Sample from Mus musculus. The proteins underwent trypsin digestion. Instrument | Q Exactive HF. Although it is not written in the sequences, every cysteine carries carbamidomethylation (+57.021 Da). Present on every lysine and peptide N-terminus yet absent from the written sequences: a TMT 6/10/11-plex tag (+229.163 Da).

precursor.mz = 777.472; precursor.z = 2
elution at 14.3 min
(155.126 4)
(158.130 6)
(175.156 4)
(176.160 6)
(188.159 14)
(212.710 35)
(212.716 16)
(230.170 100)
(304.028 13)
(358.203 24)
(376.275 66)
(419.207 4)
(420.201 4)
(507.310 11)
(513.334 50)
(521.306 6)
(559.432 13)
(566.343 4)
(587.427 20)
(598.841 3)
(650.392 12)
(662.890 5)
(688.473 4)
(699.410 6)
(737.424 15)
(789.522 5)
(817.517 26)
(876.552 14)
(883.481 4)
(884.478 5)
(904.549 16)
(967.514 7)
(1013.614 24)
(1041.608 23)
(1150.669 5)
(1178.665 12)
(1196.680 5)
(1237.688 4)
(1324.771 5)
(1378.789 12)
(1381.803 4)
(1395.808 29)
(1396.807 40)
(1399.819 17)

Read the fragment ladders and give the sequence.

At charge 2+, a precursor m/z of 777.472 gives a neutral mass of 1552.929 Da.

From a start of water plus a proton (19.018), the y ions read from the C-terminal end:
y1 376.275: +357.257 = K(+229.16)
y2 513.334: +137.059 = H
y3 650.392: +137.058 = H
y4 737.424: +87.032 = S
y6 967.514: +230.090 = possibly E + T, or M + V (order not shown)
Gap between the last y ion and the whole peptide (MH+): 586.42 = K(+229.16) with the terminal +229.16

b-ion ladder, read starting at the N-terminus, from a single proton (1.007):
b1 587.427: +586.420 = K(+229.16) with the terminal +229.16
b2 688.473: +101.046 = T
b3 817.517: +129.044 = E
b4 904.549: +87.032 = S
b5 1041.608: +137.059 = H
b6 1178.665: +137.057 = H
Spacing between the final b ion and MH+ minus water: 357.26 = K(+229.16)

We match the spectrum to KTESHHK, calculated mass 1552.929 Da.

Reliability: 0.99
Assignments: tag ion = 230.170 | y1 = 376.275 | y2 = 513.334 | b3 = 817.517 | a5 = 1013.614 | b5 = 1041.608 | b1 = 587.427 | b4 = 904.549 | y4 = 737.424 | a4 = 876.552 | a1 = 559.432 | y3 = 650.392 | b6 = 1178.665 | y6 = 967.514 | b5++ = 521.306 | a3 = 789.522 | a6 = 1150.669 | b2 = 688.473